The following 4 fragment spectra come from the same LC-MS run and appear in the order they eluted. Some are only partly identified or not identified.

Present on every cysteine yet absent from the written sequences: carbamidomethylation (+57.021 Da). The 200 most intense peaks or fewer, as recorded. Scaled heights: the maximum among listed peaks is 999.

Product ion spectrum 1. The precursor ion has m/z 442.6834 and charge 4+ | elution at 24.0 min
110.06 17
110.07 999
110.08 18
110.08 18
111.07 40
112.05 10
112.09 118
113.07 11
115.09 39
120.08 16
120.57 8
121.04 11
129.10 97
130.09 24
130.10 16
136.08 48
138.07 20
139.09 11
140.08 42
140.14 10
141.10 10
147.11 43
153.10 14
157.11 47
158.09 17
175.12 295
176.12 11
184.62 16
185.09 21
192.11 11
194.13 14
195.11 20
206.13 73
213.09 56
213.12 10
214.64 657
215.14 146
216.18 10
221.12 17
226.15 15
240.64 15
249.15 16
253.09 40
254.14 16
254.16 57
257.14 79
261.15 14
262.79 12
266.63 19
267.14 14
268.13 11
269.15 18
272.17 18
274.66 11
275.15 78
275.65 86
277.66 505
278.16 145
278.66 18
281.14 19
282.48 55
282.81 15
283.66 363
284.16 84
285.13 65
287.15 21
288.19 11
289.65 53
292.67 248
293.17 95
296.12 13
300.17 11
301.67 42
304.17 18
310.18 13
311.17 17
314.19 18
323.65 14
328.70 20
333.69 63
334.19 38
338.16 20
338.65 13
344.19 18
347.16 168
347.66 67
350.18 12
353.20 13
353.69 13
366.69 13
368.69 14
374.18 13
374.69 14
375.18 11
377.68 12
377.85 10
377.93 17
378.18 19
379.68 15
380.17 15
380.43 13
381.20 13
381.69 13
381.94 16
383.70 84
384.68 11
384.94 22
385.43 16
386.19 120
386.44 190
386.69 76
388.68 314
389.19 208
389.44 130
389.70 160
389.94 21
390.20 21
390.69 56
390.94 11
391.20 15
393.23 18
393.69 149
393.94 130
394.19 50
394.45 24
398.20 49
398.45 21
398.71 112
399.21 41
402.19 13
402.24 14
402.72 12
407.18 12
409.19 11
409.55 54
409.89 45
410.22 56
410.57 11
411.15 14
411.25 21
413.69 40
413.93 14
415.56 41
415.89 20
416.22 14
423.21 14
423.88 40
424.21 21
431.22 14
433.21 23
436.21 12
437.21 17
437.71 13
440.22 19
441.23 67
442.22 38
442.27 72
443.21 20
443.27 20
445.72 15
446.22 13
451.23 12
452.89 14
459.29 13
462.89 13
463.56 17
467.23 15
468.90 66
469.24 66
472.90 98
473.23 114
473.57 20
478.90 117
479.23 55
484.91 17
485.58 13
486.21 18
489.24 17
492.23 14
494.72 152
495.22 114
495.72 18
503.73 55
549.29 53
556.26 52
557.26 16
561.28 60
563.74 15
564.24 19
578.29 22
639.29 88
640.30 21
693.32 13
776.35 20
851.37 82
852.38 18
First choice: HFRHDT[Phospho]PDSS[Phospho]PRR
How sure: 98%
Also possible: none in contention
Mods: phosphorylation on T6 and phosphorylation on S10
Chemical formula: C67H104N26O27P2
Residues whose order the peaks leave open: H1-F2, T6-S10, P11-R12
Ion assignments: 175.12 (y1); 214.64 (y3++); 285.13 (b2); 221.12 (b3++); 578.29 (b4); 289.65 (b4++); 693.32 (b5); 347.16 (b5++); 157.11 (y1-H2O); 158.09 (y1-NH3); 314.19 (y2-NH3); 411.25 (y3-NH3); 206.13 (y3-NH3++); 249.15 (y4-H3PO4++); 292.67 (y5-H3PO4++); 350.18 (y6-H3PO4++); 398.71 (y7-H3PO4++); 281.14 (b4-NH3++); 338.16 (b5-H2O++); 338.65 (b5-NH3++); 776.35 (b6-H3PO4); 388.68 (b6-H3PO4++); 437.21 (b7-H3PO4++); 494.72 (b8-H3PO4++); 257.14 (a2); 185.09 (int. PD-CO); 213.09 (int. PD); 253.09 (int. HD); 254.16 (int. PR); 441.23 (int. FRH); 556.26 (int. FRHD); 110.07 (imm. H); 112.09 (imm. R-NH3); 120.08 (imm. F); 111.07 (imm. H M+1); 176.12 (y1 M+1); 215.14 (y3++ M+1); 293.17 (y5-H3PO4++ M+1); 347.66 (b5++ M+1); 389.19 (b6-H3PO4++ M+1); 399.21 (y7-H3PO4++ M+1); 495.22 (b8-H3PO4++ M+1); 495.72 (b8-H3PO4++ M+2); 557.26 (int. FRHD M+1)

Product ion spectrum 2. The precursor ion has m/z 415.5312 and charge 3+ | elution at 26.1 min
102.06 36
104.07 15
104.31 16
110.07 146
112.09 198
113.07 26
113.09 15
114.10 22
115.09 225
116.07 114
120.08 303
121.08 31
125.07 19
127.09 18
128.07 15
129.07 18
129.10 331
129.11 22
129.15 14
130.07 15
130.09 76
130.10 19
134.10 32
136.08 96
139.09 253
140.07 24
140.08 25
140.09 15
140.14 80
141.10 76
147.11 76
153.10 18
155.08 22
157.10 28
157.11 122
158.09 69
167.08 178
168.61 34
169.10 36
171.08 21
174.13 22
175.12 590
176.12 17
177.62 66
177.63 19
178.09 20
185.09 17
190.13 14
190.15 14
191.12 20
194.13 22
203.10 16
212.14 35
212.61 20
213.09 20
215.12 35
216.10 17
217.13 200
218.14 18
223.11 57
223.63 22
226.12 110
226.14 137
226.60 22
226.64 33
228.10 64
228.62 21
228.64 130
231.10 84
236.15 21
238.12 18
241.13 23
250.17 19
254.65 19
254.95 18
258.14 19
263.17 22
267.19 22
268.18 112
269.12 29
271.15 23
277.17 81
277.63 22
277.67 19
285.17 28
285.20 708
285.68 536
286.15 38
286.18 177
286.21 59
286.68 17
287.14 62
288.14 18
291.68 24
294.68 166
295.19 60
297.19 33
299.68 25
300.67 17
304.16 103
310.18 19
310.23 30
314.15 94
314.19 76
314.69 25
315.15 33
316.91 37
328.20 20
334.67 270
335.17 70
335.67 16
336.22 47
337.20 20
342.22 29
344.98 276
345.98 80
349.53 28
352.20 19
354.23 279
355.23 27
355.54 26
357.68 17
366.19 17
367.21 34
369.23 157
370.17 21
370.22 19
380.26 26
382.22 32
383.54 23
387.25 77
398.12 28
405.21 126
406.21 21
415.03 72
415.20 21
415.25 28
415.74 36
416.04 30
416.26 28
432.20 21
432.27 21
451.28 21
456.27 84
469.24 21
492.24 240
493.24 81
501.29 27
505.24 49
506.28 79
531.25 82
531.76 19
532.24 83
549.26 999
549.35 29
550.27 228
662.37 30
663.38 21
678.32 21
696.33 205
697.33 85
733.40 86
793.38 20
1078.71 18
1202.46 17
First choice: RKS[Phospho]PFGSTER
How sure: 99%
Also possible: none in contention
Mods: phosphorylation on S3
Chemical formula: C49H82N17O19P
Residues whose order the peaks leave open: R1-K2, P4-G6
Ion assignments: 175.12 (y1); 304.16 (y2); 405.21 (y3); 492.24 (y4); 285.20 (b2); 226.60 (b3++); 157.11 (y1-H2O); 158.09 (y1-NH3); 286.15 (y2-H2O); 287.14 (y2-NH3); 267.19 (b2-H2O); 268.18 (b2-NH3); 134.10 (b2-H2O++); 354.23 (b3-H3PO4); 177.62 (b3-H3PO4++); 451.28 (b4-H3PO4); 226.14 (b4-H3PO4++); 678.32 (b5-H2O); 299.68 (b5-H3PO4++); 129.11 (a1); 203.10 (int. TE-CO); 213.09 (int. TE-H2O); 231.10 (int. TE); 102.06 (imm. E); 112.09 (imm. R-NH3); 120.08 (imm. F); 113.09 (imm. R-NH3 M+1); 121.08 (imm. F M+1); 176.12 (y1 M+1); 226.64 (b4-H3PO4++ M+1); 288.14 (y2-NH3 M+1); 355.23 (b3-H3PO4 M+1); 406.21 (y3 M+1); 493.24 (y4 M+1)

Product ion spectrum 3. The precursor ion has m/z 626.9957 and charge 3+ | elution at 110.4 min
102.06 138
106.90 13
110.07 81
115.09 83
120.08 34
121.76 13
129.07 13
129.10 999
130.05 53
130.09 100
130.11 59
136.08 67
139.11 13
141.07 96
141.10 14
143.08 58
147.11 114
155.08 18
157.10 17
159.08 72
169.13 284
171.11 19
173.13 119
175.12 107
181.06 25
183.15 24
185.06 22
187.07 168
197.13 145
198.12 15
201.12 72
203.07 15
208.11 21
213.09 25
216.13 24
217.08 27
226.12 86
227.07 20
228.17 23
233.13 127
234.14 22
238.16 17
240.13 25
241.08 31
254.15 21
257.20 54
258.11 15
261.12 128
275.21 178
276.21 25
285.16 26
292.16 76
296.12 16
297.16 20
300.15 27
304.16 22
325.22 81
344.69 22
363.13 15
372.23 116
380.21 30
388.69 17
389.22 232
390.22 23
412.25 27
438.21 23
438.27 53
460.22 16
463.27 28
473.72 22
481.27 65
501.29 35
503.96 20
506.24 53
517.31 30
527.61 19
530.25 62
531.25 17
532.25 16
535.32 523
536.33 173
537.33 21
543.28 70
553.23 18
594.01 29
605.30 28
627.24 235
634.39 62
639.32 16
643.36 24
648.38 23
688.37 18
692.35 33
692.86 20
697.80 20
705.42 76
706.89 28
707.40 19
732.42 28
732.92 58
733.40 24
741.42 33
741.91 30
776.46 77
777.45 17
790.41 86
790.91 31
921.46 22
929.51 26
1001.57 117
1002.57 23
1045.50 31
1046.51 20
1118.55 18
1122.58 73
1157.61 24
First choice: ADIPVKSS[Phospho]PQAAVPYKK
How sure: 75%
Also possible: ADIPVKS[Phospho]SPQAAVPYKK [25%]
These differ only in where the modification sits.
Ion assignments for the first candidate: 147.11 (y1); 275.21 (y2); 438.27 (y3); 535.32 (y4); 634.39 (y5); 705.42 (y6); 776.46 (y7); 1001.57 (y9); 501.29 (y9++); 692.35 (y12++); 790.41 (y14++); 187.07 (b2); 300.15 (b3); 129.10 (y1-H2O); 130.09 (y1-NH3); 257.20 (y2-H2O); 517.31 (y4-H2O); 1157.61 (y11-H3PO4); 643.36 (y12-H3PO4++); 741.42 (y14-H3PO4++); 159.08 (a2); 297.16 (int. PQA); 325.22 (int. PVK); 389.22 (int. PYK); 412.25 (int. PVKS); 136.08 (imm. Y); 130.11 (y1-H2O M+1); 276.21 (y2 M+1); 390.22 (int. PYK M+1); 536.33 (y4 M+1); 537.33 (y4 M+2); 790.91 (y14++ M+1)

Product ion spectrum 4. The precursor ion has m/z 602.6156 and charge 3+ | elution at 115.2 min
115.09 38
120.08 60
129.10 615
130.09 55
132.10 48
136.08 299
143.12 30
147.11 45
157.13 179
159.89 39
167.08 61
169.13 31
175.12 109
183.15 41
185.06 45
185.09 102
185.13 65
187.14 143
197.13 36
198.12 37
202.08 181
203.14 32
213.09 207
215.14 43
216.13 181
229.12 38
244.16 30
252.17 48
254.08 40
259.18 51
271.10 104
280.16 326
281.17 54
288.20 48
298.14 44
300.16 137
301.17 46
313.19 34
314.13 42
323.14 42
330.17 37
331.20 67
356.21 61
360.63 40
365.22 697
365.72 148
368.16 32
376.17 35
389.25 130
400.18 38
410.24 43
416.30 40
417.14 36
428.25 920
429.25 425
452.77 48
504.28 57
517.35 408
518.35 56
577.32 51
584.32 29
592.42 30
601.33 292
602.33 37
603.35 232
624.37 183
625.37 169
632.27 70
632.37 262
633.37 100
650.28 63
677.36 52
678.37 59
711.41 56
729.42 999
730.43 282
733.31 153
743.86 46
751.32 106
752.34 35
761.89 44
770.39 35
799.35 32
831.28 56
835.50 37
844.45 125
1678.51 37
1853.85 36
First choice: SKSDS[Phospho]YTLDPDTLRK
How sure: 60%
Also possible: SKS[Phospho]DSYTLDPDTLRK [25%]; SKSDSYT[Phospho]LDPDTLRK [5%]
These differ only in where the modification sits.
Ion assignments for the first candidate: 147.11 (y1); 416.30 (y3); 517.35 (y4); 259.18 (y4++); 632.37 (y5); 729.42 (y6); 365.22 (y6++); 844.45 (y7); 752.34 (y12++); 216.13 (b2); 129.10 (y1-H2O); 130.09 (y1-NH3); 711.41 (y6-H2O); 356.21 (y6-H2O++); 198.12 (b2-H2O); 400.18 (b4-H2O); 650.28 (b6-H3PO4); 751.32 (b7-H3PO4); 376.17 (b7-H3PO4++); 185.09 (int. DP-CO); 187.14 (int. TL-CO); 197.13 (int. TL-H2O); 213.09 (int. DP); 215.14 (int. TL); 229.12 (int. LD); 314.13 (int. PDT); 136.08 (imm. Y); 365.72 (y6++ M+1); 518.35 (y4 M+1); 633.37 (y5 M+1); 730.43 (y6 M+1)

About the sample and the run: Sample from Homo sapiens. Recorded for this sample: health: multiple myeloma; strain: AMO-1; extract: phosphopeptide enrichment (Fe3+-IMAC). Digestion was done with trypsin. MS instrument: Q Exactive Plus | fragmentation: HCD.